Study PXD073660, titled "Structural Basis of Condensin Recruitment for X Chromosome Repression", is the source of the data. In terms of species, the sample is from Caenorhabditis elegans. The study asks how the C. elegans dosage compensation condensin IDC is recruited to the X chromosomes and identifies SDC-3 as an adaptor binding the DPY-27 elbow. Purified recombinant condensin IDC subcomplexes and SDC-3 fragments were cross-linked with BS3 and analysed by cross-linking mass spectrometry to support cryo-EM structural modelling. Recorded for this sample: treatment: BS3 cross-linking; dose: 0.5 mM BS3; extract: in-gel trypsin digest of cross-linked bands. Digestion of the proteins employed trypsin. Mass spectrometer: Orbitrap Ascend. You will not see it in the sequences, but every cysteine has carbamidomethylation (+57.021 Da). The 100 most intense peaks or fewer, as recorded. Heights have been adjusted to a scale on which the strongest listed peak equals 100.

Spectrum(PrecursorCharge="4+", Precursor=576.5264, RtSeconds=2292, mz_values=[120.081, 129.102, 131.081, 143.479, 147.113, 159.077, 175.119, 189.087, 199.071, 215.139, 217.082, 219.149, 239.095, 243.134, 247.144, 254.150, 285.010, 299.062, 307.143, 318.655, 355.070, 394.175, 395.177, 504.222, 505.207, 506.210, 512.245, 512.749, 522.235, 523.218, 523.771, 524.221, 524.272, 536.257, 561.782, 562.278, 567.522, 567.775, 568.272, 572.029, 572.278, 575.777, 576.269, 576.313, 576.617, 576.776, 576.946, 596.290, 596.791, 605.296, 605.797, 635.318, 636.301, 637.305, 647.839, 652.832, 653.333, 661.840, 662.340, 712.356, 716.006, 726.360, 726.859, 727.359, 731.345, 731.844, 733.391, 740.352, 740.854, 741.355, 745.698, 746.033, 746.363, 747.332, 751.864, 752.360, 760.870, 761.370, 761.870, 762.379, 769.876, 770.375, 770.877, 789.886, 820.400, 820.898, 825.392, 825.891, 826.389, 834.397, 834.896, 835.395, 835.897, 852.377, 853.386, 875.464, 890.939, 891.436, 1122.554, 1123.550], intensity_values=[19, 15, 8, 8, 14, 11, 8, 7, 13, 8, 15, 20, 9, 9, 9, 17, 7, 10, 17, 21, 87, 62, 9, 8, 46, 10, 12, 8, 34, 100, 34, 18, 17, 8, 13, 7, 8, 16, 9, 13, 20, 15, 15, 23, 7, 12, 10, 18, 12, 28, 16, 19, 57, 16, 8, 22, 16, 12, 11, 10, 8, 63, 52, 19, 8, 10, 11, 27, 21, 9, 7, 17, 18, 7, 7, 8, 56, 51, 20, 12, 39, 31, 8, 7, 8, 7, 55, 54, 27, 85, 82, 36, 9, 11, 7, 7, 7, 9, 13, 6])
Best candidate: GTIANDKGEHVSIESEIQ[+0.9840]SCK (prob. 90%)
Elemental formula: C94H155N27O38S
Monoisotopic mass: 2302.0747 Da
Precursor mass error: +0.8 ppm
Explained intensity: 70%
Backbone bonds with an ion: 12 of 20
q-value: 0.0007
Source protein: Mitotic chromosome and X-chromosome-associated protein mix-1 (mix-1, Q09591)
Residues: 385-405
Fragment annotation:
mz,ion
129.10,y1-H2O
131.08,a2
147.11,y1
159.08,b2
189.09,internal ES-CO
199.07,internal ES-H2O
215.14,internal TI
217.08,internal ES
243.13,internal IE
254.15,b3-H2O
307.14,y2
318.66,y5²⁺
394.18,y3
395.18,y3 M+1
505.21,y4-H2O
506.21,y4-H2O M+1
512.25,b10²⁺
512.75,b10²⁺ M+1
523.22,y4
524.22,y4 M+1
561.78,b11²⁺
562.28,b11²⁺ M+1
596.29,b12-H2O²⁺
596.79,b12-H2O²⁺ M+1
605.30,b12²⁺
605.80,b12²⁺ M+1
636.30,y5
637.31,y5 M+1
652.83,b13-H2O²⁺
653.33,b13-H2O²⁺ M+1
661.84,b13²⁺
662.34,b13²⁺ M+1
726.36,b14²⁺
726.86,b14²⁺ M+1
727.36,b14²⁺ M+2
740.35,b8-NH3
741.36,b8-NH3 M+1
747.33,y6-H2O
760.87,b15-H2O²⁺
761.37,b15-H2O²⁺ M+1
761.87,b15-H2O²⁺ M+2
769.88,b15²⁺
770.38,b15²⁺ M+1
770.88,b15²⁺ M+2
825.39,b16-H2O²⁺
825.89,b16-H2O²⁺ M+1
826.39,b16-H2O²⁺ M+2
834.40,b16²⁺
834.90,b16²⁺ M+1
835.40,b16²⁺ M+2
835.90,b16²⁺ M+3
852.38,y7
853.39,y7 M+1
890.94,b17²⁺
891.44,b17²⁺ M+1
1122.55,b11
1123.55,b11 M+1